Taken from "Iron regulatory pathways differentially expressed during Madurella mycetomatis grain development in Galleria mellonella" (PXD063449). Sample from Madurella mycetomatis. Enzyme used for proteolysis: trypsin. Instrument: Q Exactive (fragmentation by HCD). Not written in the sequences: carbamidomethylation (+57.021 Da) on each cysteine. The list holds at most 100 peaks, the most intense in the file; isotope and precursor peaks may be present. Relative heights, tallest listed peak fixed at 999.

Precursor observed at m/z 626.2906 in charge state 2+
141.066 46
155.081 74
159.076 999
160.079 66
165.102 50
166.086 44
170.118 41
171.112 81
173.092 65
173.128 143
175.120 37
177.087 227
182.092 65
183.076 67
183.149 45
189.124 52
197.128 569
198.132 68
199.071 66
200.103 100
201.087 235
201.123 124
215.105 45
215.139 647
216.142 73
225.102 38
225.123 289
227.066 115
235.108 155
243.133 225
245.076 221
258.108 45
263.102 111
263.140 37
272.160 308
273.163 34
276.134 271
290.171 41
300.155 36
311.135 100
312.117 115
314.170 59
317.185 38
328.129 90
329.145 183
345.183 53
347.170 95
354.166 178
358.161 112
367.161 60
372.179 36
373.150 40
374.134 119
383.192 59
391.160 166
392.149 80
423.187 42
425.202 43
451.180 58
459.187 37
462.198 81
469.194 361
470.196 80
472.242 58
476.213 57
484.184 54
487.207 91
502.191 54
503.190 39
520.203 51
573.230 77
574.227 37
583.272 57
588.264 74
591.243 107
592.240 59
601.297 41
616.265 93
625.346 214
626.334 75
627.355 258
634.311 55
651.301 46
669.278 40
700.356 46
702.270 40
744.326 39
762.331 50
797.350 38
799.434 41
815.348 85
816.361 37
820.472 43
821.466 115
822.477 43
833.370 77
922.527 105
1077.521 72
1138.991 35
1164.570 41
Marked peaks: 177.09 -> y(2); 290.17 -> y(3); 243.13 -> b(2); 372.18 -> b(3); 487.21 -> b(4); 762.33 -> b(6); 833.37 -> b(7); 159.08 -> y(2)-H2O; 272.16 -> y(3)-H2O; 472.24 -> y(5)-H2O; 225.12 -> b(2)-H2O; 354.17 -> b(3)-H2O; 469.19 -> b(4)-H2O; 616.27 -> b(5)-H2O; 744.33 -> b(6)-H2O; 815.35 -> b(7)-H2O; 215.14 -> a(2); 300.16 -> internal-EIG; 311.14 -> internal-QAE-H2O; 314.17 -> internal-AEI; 329.15 -> internal-QAE; 347.17 -> internal-FQA; 358.16 -> internal-LED; 374.13 -> internal-EDF-H2O; 391.16 -> internal-DFQ; 392.15 -> internal-EDF; 462.20 -> internal-DFQA; 476.21 -> internal-FQAE; 520.20 -> internal-EDFQ; 160.08 -> y(2)-H2O isotope; 216.14 -> a(2) isotope; 273.16 -> y(3)-H2O isotope; 470.20 -> b(4)-H2O isotope
Shortlist: {"ELEDFQAEIGT": "99%"}
Mods: none; Elemental formula: C54H82N12O22; Calculated monoisotopic mass: 1250.5667 Da; Precursor mass error: -0.0 ppm; Intensity explained: 48%; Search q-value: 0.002; Precursor neutral mass: 1250.567 Da; Cleavage: one end was not made by the enzyme; Residues whose order the peaks leave open: E1-L2, F5-Q6, G10-T11